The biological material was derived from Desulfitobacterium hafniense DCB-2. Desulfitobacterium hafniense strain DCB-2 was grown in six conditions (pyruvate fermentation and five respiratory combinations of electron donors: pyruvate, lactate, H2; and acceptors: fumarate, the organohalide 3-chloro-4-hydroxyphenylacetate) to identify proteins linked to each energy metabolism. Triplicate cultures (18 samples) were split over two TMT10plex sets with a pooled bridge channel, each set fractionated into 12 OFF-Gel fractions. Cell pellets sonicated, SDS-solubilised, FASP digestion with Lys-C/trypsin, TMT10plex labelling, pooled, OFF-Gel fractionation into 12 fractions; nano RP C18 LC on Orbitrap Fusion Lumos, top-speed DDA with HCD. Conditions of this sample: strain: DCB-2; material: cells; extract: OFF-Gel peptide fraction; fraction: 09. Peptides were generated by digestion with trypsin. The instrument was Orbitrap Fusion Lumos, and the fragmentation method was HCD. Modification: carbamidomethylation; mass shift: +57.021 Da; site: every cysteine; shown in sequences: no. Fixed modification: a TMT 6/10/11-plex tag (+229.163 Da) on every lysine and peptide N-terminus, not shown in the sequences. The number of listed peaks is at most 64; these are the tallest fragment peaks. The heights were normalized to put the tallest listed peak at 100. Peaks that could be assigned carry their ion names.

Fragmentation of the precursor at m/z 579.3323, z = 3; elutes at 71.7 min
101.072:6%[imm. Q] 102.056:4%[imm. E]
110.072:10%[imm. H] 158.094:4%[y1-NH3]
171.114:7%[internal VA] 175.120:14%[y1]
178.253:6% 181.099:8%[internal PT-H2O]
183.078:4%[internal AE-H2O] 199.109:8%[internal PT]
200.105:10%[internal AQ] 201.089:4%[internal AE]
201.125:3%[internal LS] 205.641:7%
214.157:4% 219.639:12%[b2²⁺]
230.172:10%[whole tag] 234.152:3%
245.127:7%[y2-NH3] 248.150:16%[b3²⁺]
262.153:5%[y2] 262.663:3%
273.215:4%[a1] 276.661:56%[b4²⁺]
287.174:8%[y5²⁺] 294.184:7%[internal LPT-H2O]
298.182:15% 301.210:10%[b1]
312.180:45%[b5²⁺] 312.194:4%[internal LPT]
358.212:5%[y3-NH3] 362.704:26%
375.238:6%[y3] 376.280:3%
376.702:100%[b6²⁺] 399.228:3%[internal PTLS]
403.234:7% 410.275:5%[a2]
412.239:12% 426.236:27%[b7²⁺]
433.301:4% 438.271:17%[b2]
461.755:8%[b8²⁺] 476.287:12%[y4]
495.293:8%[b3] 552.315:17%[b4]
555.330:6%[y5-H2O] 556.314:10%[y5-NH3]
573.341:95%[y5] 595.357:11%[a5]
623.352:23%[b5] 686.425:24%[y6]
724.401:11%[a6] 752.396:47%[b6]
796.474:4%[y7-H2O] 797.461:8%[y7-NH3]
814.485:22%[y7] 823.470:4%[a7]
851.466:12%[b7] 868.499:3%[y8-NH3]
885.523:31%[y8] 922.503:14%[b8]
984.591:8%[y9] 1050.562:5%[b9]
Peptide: AHGGAEVAQLPTLSR [confident, 99%]
Molecular formula: C72[13C]4H127N22[15N]O23 | Calculated monoisotopic mass: 1734.9580 Da | Precursor mass error: +9.8 ppm | Matched intensity: 90% | Cleavages seen: 14 of 14 | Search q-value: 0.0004 | Species: Desulfitobacterium hafniense | Observed mass: 1734.975 Da | Peptide ends: one end was not made by the enzyme | Stretches of unproven order: none